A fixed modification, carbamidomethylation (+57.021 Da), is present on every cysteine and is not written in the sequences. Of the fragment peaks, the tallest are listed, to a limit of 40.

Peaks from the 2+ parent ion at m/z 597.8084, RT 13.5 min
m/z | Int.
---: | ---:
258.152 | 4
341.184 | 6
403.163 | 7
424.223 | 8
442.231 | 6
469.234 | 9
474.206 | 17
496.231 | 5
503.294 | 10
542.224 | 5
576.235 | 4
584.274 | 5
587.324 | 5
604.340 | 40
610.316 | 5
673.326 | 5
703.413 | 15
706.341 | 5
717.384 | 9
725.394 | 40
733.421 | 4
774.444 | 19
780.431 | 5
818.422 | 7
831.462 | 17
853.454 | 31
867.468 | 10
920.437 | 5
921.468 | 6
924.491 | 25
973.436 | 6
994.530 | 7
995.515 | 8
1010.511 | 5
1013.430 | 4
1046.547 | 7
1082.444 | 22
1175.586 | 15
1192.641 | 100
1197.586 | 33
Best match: EAYGAVTQTVR
Posterior probability: 99%
Close rivals: -
PTMs: none | Formula: C51H83N15O18 | Calculated mass: 1193.6041 Da | Cleavages seen: 6 of 10 | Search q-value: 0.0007 | From protein: Phosphomevalonate kinase (PMVK, Q15126) | Position in protein: 120-130 | Taxon: Homo sapiens | Precursor neutral mass: 1193.602 Da | Order not fixed by the main ion series: E1-A2, Q8-R11
What each peak is:
604.34	y5+
774.44	y7+
831.46	y8+
703.41	y6+
503.29	y4+
403.16	b4-H2O+
994.53	y9+

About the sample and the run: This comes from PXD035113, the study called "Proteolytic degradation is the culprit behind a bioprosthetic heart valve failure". The sample was obtained from Homo sapiens. Proteins were cut into peptides with trypsin. Analysis was carried out on maXis.